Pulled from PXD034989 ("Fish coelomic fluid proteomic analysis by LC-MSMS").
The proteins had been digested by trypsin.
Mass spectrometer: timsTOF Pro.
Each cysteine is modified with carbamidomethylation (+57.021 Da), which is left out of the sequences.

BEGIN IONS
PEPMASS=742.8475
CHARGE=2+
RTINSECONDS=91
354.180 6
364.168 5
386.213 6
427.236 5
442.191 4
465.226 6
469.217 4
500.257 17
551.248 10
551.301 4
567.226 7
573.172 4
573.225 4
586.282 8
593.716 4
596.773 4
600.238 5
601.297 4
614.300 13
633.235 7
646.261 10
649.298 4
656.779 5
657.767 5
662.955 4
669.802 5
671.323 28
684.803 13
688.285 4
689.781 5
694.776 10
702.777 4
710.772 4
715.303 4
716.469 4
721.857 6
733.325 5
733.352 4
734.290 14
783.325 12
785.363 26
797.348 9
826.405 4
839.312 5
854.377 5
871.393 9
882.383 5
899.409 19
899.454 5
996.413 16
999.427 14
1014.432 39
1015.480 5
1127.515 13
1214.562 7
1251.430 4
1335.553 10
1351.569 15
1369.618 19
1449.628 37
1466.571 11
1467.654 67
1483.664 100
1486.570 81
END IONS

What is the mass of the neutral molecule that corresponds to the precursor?
1483.680 Da, the result of (m/z minus 1.00728) times 2.

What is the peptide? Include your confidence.
VGNSLDNNGNNNPR, probability 99%

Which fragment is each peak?
- 386.213: y3
- 500.257: y4
- 586.282: b6
- 614.300: y5
- 671.323: y6
- 684.803: y13-NH3(2+)
- 785.363: y7
- 797.348: b8-NH3
- 871.393: b9
- 882.383: y8-NH3
- 899.409: y8
- 996.413: y9-H2O
- 1014.432: y9
- 1127.515: y10
- 1214.562: y11

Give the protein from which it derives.
Si:ch211-215k15.4 (A0A8C9Y257, Sander lucioperca), residues 249 to 262; number of other genes with the same peptide: 2.

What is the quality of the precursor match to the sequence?
From the calculated m/z, 742.8455, an error of +2.7 ppm follows.

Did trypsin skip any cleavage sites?
No, none.